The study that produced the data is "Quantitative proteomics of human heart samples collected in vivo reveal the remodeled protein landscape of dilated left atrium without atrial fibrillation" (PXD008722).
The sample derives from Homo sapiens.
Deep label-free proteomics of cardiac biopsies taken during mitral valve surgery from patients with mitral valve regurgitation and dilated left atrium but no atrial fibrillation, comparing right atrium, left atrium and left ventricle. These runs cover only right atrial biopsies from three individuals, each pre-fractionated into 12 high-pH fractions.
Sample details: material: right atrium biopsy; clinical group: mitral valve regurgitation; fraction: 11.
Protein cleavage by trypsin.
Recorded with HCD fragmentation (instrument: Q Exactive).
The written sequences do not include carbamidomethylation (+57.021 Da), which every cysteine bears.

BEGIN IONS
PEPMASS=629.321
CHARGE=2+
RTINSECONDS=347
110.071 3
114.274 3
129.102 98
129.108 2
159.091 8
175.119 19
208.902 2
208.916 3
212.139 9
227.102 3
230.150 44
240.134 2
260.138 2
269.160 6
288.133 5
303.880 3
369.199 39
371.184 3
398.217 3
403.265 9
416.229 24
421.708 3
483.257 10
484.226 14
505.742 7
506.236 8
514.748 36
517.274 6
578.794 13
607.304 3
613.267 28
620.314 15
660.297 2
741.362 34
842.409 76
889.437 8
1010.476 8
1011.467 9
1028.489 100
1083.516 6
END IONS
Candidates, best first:
1. TKWTKEDGHR | high, 99%
Cleavages seen: 8 of 9
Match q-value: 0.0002
Taxon: Homo sapiens
Residues the ladder does not order: G8-H9
Fragment ions: 110.07 Imm-H | 159.09 Imm-W | 175.12 y1 | 212.14 b2-18 | 230.15 b2 | 260.14 internal WT-28 | 288.13 internal WT | 369.20 y3 | 371.18 y6^2 | 398.22 b3-18 | 416.23 b3 | 421.71 y7^2 | 484.23 y4 | 505.74 y8-18^2 | 506.24 y8-17^2 | 514.75 y8^2 | 517.27 b4 | 578.79 y9^2 | 613.27 y5 | 620.31 p-18^2 | 741.36 y6 | 842.41 y7 | 889.44 b7 | 1010.48 y8-18 | 1011.47 y8-17 | 1028.49 y8 | 1083.52 b9